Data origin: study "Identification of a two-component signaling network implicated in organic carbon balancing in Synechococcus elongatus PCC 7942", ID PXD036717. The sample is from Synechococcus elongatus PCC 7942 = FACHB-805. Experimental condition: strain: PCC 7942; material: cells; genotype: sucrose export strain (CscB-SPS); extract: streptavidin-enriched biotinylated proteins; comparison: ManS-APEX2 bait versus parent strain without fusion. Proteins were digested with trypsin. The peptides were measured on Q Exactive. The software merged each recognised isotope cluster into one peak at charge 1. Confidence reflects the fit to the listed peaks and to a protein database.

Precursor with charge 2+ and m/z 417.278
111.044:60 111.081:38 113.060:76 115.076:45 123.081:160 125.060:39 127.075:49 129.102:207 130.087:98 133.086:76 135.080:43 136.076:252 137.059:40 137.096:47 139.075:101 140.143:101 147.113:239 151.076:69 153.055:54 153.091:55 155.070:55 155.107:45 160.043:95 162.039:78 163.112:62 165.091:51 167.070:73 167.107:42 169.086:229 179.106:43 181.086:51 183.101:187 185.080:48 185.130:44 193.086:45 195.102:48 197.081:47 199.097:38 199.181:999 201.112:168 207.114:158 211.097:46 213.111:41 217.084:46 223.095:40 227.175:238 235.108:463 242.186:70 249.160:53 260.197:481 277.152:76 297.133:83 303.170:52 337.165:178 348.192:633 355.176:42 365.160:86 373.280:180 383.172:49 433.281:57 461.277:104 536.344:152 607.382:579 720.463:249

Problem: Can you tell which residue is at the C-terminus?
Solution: K, lysine.

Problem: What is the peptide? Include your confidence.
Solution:
#1 LLAYILK	very strong, 99%

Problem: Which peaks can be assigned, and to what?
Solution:
y1-H2O	129.102
y1-NH3	130.087
immonium Y	136.076
y1	147.113
int LA	185.130
a2	199.181
int AY-CO	207.114
b2	227.175
int AY	235.108
y2-H2O	242.186
int YI-CO	249.160
y2	260.197
int YI	277.152
int LAY	348.192
y3	373.280
a4	433.281
b4	461.277
y4	536.344
y5	607.382
y6	720.463

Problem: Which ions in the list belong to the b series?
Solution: b2 and b4.

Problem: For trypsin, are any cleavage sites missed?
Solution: None present.